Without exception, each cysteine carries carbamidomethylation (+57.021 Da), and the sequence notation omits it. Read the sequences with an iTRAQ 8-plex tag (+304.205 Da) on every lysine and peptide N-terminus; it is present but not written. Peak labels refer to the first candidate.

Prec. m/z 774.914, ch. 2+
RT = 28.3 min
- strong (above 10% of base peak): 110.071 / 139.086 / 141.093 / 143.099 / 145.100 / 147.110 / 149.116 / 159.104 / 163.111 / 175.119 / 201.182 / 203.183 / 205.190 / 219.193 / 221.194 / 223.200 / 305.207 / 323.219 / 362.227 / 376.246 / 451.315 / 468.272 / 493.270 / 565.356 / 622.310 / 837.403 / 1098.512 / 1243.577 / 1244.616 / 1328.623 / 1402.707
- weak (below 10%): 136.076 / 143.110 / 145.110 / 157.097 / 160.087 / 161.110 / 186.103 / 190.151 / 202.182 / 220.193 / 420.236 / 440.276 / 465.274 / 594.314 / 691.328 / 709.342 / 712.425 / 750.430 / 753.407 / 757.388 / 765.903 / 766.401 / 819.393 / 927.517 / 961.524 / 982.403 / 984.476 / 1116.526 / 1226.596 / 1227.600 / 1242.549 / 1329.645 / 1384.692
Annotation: 362.227 = b(1); 451.315 = y(1); 465.274 = a(2); 493.270 = b(2); 565.356 = y(2); 594.314 = y(7)++; 622.310 = b(3); 691.328 = b(4)-H2O; 709.342 = b(4); 712.425 = y(3); 765.903 = precursor-H2O++; 766.401 = precursor-NH3++; 819.393 = b(5)-H2O; 837.403 = b(5); 927.517 = y(5); 984.476 = b(6); 1098.512 = b(7)
Peptide call: GMESQFNK
Probability correct: 99%
Other candidates: n/a
Modified residues: only the fixed ones | Elemental formula: C53[13C]14H109N17[15N]2O20S | Monoisotopic mass: 1547.8227 Da | Explained intensity: 19% | Bond coverage: 7 of 7 | Observed mass: 1547.813 Da | Specificity: one end was not made by the enzyme

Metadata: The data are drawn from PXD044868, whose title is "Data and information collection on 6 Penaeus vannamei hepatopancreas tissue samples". Species of origin: Penaeus vannamei. The sample: material: hepatopancreas; treatment: white spot syndrome virus infection; time: 12 h post infection. The digest was prepared with trypsin. Spectrometer: Q Exactive HF.